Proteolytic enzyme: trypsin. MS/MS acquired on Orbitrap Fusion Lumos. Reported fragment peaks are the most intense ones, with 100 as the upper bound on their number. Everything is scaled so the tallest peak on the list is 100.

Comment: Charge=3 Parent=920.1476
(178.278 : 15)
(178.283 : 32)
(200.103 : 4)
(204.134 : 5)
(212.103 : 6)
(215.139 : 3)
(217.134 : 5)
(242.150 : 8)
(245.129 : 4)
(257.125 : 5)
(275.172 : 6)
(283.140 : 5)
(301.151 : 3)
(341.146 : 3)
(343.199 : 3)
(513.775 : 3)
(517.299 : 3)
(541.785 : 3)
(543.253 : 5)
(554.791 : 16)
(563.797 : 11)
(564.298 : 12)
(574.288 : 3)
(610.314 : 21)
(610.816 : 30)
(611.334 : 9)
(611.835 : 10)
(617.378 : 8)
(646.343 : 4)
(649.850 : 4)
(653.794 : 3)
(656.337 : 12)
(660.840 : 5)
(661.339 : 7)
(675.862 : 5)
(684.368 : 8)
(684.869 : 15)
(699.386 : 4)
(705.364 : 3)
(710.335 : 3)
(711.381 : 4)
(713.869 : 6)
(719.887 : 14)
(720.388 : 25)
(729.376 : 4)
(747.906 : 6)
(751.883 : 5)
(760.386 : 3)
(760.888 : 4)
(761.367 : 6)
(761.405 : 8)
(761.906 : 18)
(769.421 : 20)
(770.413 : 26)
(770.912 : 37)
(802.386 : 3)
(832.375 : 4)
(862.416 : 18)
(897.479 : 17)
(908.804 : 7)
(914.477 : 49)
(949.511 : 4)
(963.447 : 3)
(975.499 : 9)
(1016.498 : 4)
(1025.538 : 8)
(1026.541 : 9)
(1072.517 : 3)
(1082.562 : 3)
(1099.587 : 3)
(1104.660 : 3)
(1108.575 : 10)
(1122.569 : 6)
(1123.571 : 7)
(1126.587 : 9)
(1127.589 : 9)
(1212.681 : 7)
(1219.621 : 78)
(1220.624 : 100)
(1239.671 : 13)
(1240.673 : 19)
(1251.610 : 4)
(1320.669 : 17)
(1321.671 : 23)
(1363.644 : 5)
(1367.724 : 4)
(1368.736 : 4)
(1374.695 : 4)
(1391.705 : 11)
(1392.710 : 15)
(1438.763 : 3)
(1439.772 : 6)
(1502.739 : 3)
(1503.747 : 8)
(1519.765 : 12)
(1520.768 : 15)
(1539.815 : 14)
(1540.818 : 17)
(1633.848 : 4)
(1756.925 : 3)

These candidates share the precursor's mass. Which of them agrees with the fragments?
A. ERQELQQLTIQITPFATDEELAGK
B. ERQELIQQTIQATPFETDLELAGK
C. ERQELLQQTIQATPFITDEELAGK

Candidate C, ERQELLQQTIQATPFITDEELAGK. In terms of matched b and y ions, the counts are 18 for A, 27 for B and 29 for C.

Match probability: 0.99
Peaks accounted for: 1220.624 (y11 isotope) | 1219.621 (y11) | 914.477 (precursor-NH3³⁺) | 770.912 (b13²⁺ isotope) | 610.816 (y11²⁺ isotope) | 770.413 (b13²⁺) | 1321.671 (y12 isotope) | 610.314 (y11²⁺) | 769.421 (b6) | 1240.673 (b10 isotope) | 862.416 (y8) | 1320.669 (y12) | 1540.818 (b13 isotope) | 897.479 (b7) | 554.791 (b9-H2O²⁺) | 1520.768 (y14 isotope) | 1392.710 (y13 isotope) | 1539.815 (b13) | 719.887 (b12²⁺) | 1239.671 (b10) | 564.298 (b9²⁺ isotope) | 656.337 (b5) | 1519.765 (y14) | 563.797 (b9²⁺) | 1391.705 (y13) | 611.835 (b10-H2O²⁺ isotope) | 1026.541 (b8 isotope) | 975.499 (y9) | 1127.589 (b9 isotope) | 611.334 (b10-H2O²⁺) | 1126.587 (b9) | 1025.538 (b8) | 761.405 (b13-H2O²⁺) | 242.150 (LQ internal) | 684.368 (b11²⁺) | 661.339 (y12²⁺ isotope) | 1123.571 (y10 isotope) | 761.367 (y7) | 275.172 (y3) | 1122.569 (y10) | 1439.772 (b12 isotope) | 543.253 (b4) | 204.134 (y2) | 283.140 (QAT-H2O internal) | 217.134 (PF-CO internal) | 660.840 (y12²⁺) | 675.862 (b11-NH3²⁺) | 257.125 (QQ internal) | 646.343 (y6) | 1368.736 (b11 isotope) | 1367.724 (b11) | 245.129 (PF internal) | 200.103 (QA internal) | 760.888 (y14²⁺ isotope) | 574.288 (PFITD internal) | 1438.763 (b12) | 301.151 (QAT internal) | 1099.587 (y20-H2O²⁺) | 1502.739 (y14-NH3) | 517.299 (y5) | 343.199 (QTI internal) | 215.139 (TI internal) | 760.386 (y14²⁺)